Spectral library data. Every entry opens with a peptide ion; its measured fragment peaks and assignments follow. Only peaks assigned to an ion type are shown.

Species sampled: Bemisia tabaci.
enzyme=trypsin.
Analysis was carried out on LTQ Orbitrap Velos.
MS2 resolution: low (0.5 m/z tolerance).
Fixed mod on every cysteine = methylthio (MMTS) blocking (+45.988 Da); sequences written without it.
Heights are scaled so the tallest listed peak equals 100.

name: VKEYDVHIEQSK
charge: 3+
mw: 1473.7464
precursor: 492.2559
x: [228.19, 371.41, 421.03, 459.43, 559.86, 604.29, 605.31, 615.45, 624.41, 635.23, 636.26, 688.52, 741.47]
rel: [5, 10, 100, 24, 12, 15, 3, 36, 82, 39, 11, 14, 4]
ion: ["b2", "y6^2", "y7^2", "y11^3", "y9^2", "y5", "y5 M+1", "y10-18^2", "y10^2", "b5", "b5 M+1", "y11^2", "y6"]
Confidence in the match: near certain

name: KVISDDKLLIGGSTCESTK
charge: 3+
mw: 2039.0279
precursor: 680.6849
x: [507.04, 514.91, 543.28, 563.47, 591.78, 613.17, 697.18, 749.16, 801.38, 850.56, 853.59, 858.24, 859.27, 897.07, 899.41, 900.40, 907.03, 915.27, 916.27, 956.53, 1028.25, 1029.28, 1141.38]
rel: [27, 7, 8, 54, 10, 8, 18, 13, 7, 28, 8, 38, 14, 9, 24, 8, 82, 100, 42, 88, 35, 18, 9]
ion: ["b9^2", "y10^2", "b5", "b10^2", "b11^2", "y5", "y6-17", "y14^2", "y7", "y16^2", "b16^2", "y8", "y8 M+1", "b17^2", "b8", "b8 M+1", "y17^2", "y9", "y9 M+1", "y18^2", "y10", "y10 M+1", "y11"]
Confidence in the match: near certain